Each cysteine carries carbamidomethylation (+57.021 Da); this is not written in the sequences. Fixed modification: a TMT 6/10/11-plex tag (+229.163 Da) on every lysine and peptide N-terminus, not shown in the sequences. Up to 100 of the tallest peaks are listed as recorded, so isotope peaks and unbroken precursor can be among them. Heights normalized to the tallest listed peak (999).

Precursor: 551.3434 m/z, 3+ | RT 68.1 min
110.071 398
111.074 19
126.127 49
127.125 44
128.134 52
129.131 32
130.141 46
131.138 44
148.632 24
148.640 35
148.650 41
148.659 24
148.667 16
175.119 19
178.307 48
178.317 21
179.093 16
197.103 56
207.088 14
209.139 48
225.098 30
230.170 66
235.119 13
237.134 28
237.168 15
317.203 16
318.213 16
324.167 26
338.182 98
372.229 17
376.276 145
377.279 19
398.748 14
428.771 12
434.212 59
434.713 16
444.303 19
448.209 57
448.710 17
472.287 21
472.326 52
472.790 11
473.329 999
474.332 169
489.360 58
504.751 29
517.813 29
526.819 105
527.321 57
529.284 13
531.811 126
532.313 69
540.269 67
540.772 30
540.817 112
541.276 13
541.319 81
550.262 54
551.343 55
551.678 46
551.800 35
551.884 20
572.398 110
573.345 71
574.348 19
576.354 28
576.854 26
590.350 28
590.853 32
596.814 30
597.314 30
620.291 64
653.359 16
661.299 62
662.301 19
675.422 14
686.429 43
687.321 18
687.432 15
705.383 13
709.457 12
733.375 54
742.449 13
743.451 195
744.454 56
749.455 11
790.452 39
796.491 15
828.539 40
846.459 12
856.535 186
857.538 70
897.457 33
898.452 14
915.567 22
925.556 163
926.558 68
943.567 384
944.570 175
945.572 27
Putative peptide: TIELGLSHVPK
How sure: 0.99
Next best: none
Mods: only the fixed ones; Formula: C70[13C]8H132N16[15N]2O20; Monoisotopic mass: 1651.0074 Da; Mass error: +0.6 ppm; Bond coverage: 9 of 10; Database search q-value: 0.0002
Ion assignments: 376.28 y1, 473.33 y2, 237.17 y2²⁺, 572.40 y3, 709.46 y4, 796.49 y5, 398.75 y5²⁺, 444.30 b2, 573.35 b3, 686.43 b4, 743.45 b5, 856.54 b6, 943.57 b7, 540.82 b8²⁺, 590.35 b9²⁺, 925.56 b7-H2O, 531.81 b8-H2O²⁺, 828.54 a6, 915.57 a7, 551.34 prec³⁺, 197.10 internal-SH-CO, 207.09 internal-SH-H2O, 209.14 internal-HV-CO, 225.10 internal-SH, 237.13 internal-HV, 324.17 internal-SHV, 338.18 internal-LSH, 110.07 imm H, 230.17 tag ion, 126.13 tag reporter, 127.13 tag reporter, 128.13 tag reporter, 129.13 tag reporter, 130.14 tag reporter, 131.14 tag reporter, 111.07 imm H 13C, 377.28 y1 13C, 474.33 y2 13C, 532.31 b8-H2O²⁺ 13C, 541.32 b8²⁺ 13C, 551.68 prec³⁺ 13C, 574.35 b3 13C, 590.85 b9²⁺ 13C, 687.43 b4 13C, 744.45 b5 13C, 857.54 b6 13C, 926.56 b7-H2O 13C, 944.57 b7 13C, 945.57 b7 13C2

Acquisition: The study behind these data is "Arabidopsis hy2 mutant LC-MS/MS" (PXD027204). This sample is of Arabidopsis thaliana origin. Recorded for this sample: strain: Col-4; material: seedlings; genotype: wild type; medium: half-strength Murashige and Skoog, 1% sucrose, agar; fraction: 5. Proteins were proteolysed with trypsin. The fragmentation method was HCD, and the measurements were made on Orbitrap Fusion Lumos.